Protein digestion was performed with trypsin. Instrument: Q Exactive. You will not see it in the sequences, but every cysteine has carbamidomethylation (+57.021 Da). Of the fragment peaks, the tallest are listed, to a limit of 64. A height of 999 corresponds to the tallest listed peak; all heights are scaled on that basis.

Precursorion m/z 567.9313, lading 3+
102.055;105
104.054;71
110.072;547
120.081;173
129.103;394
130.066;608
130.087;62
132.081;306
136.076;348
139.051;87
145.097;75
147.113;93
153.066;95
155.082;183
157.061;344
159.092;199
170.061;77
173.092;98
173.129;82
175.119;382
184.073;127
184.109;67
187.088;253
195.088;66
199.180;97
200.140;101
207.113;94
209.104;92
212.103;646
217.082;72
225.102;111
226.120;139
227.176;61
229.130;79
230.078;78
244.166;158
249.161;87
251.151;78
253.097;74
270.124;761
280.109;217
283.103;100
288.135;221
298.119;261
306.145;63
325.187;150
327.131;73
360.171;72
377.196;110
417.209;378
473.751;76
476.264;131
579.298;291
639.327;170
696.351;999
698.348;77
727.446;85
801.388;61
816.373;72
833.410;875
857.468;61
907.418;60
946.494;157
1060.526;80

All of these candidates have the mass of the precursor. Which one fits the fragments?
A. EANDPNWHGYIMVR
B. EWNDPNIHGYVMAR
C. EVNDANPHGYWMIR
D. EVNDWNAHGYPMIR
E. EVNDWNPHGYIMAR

(B)

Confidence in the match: 99%
Peak assignments:
| m/z | ion |
|---|---|
| 102.06 | a1 |
| 104.05 | imm(M) |
| 110.07 | imm(H) |
| 136.08 | imm(Y) |
| 159.09 | imm(W) |
| 175.12 | y1 |
| 184.11 | int PN-CO |
| 195.09 | int HG |
| 212.10 | int PN |
| 229.13 | y2-NH3 |
| 230.08 | int ND |
| 251.15 | int IH |
| 288.14 | a2 |
| 298.12 | b2-H2O |
| 325.19 | int PNI |
| 327.13 | int NDP |
| 360.17 | y3-NH3 |
| 377.20 | y3 |
| 417.21 | y7++ |
| 473.75 | y8++ |
| 476.26 | y4 |
| 579.30 | y10++ |
| 639.33 | y5 |
| 696.35 | y6 |
| 816.37 | y7-NH3 |
| 833.41 | y7 |
| 946.49 | y8 |
| 1060.53 | y9 |